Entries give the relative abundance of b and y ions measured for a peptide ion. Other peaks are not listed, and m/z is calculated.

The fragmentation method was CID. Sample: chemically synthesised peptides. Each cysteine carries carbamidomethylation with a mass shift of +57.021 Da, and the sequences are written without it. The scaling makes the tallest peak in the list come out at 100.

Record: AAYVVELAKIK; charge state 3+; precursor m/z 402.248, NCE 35
450.300: 100 y8++
143.081: 37 b2
567.350: 34 y10++
306.145: 16 b3
572.413: 15 y5
531.832: 12 y9++
459.329: 6 y4
351.231: 5 y6++
286.710: 4 y5++
701.456: 4 y6
388.292: 4 y3
800.524: 4 y7
504.282: 3 b5
473.274: 2 b9++
633.324: 2 b6
529.816: 2 b10++
147.113: 1 y1
260.197: 1 y2
130.602: 1 y2++
230.168: 1 y4++
405.213: 1 b4
746.408: 1 b7
817.445: 1 b8
945.540: 1 b9
194.650: 1 y3++
899.592: 1 y8
1058.625: 1 b10

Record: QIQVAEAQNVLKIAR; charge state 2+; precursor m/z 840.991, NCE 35
813.531: 100 y7
1212.706: 66 y11
1141.669: 63 y10
1012.626: 62 y9
720.420: 61 y13++
600.419: 34 y5
941.589: 31 y8
370.208: 28 b3
1311.774: 27 y12
487.335: 26 y4
699.488: 25 y6
740.394: 19 b7
540.314: 18 b5
669.357: 17 b6
359.240: 15 y3
1081.564: 14 b10
1506.864: 14 b14
469.277: 14 b4
1435.827: 13 b13
1439.833: 13 y13
656.391: 11 y12++
868.452: 10 b8
606.857: 10 y11++
718.417: 9 b13++
246.156: 8 y2
661.875: 8 b12++
982.495: 7 b9
1194.648: 7 b11
1322.743: 7 b12
407.269: 5 y7++
242.150: 4 b2
571.338: 4 y10++
471.298: 3 y8++
1552.917: 3 y14

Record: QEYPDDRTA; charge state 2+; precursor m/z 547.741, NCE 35
674.310: 100 y6
337.659: 93 y6++
419.190: 39 y7++
837.374: 25 y7
462.231: 23 y4
421.172: 17 b3
577.258: 16 y5
258.108: 11 b2
347.204: 9 y3
633.251: 3 b5
503.217: 3 b8++
191.103: 1 y2
748.278: 1 b6
966.416: 1 y8
452.693: 1 b7++
518.225: 1 b4
904.380: 1 b7
483.712: 1 y8++
289.132: 1 y5++
1005.427: 1 b8

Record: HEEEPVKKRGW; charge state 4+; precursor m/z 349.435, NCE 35
435.769: 100 y7++
290.848: 66 y7+++
397.547: 48 b10+++
396.151: 22 b3
378.540: 13 b9+++
525.194: 13 b4
387.243: 11 y6++
267.109: 7 b2
333.863: 6 y8+++
674.410: 2 y5
546.315: 1 y4
500.290: 1 y8++
418.220: 1 y3
419.891: 1 y10+++
205.097: 1 y1
489.256: 1 b8++
311.627: 1 b5++
361.161: 1 b6++
262.119: 1 y2
376.877: 1 y9+++
263.101: 1 b4++
622.247: 1 b5
273.661: 1 y4++
721.315: 1 b6
564.812: 1 y9++
773.478: 1 y6
425.209: 1 b7++
209.614: 1 y3++
326.507: 1 b8+++
567.307: 1 b9++
134.058: 1 b2++
182.776: 1 y4+++
849.410: 1 b7